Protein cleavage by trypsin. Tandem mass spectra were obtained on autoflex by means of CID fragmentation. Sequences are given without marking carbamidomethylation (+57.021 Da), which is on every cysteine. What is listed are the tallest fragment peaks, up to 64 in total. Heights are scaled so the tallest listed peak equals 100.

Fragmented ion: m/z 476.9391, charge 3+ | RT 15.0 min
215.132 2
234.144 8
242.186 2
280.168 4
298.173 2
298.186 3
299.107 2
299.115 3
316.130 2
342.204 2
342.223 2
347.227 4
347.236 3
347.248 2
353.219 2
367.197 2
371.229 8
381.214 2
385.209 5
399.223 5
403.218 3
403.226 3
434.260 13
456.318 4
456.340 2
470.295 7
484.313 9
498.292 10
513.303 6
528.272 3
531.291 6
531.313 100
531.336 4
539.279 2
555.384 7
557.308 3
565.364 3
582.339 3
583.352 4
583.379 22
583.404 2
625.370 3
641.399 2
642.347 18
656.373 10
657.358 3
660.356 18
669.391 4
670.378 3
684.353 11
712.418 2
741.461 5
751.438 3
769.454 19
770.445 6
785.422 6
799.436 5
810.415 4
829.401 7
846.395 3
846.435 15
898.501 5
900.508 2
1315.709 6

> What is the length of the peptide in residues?
12 amino acid residues.

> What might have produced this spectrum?
IKEIVWEPSISK [0.99]

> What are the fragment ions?
| m/z | ion |
|---|---|
| 234.144 | y(2) |
| 242.186 | b(2) |
| 298.173 | int. PSI |
| 316.130 | int. WE |
| 342.204 | int. EIV |
| 347.227 | y(3) |
| 353.219 | b(3)-18 |
| 371.229 | b(3) |
| 385.209 | int. PSIS |
| 434.260 | y(4) |
| 456.318 | a(4) |
| 470.295 | int. KEIV |
| 484.313 | b(4) |
| 513.303 | y(5)-18 |
| 531.313 | y(5) |
| 555.384 | a(5) |
| 565.364 | b(5)-18 |
| 583.379 | b(5) |
| 642.347 | y(6)-18 |
| 660.356 | y(6) |
| 741.461 | a(6) |
| 769.454 | b(6) |
| 829.401 | y(7)-17 |
| 846.435 | y(7) |
| 898.501 | b(7) |

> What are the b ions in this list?
b2, b3, b4, b5, b6 and b7.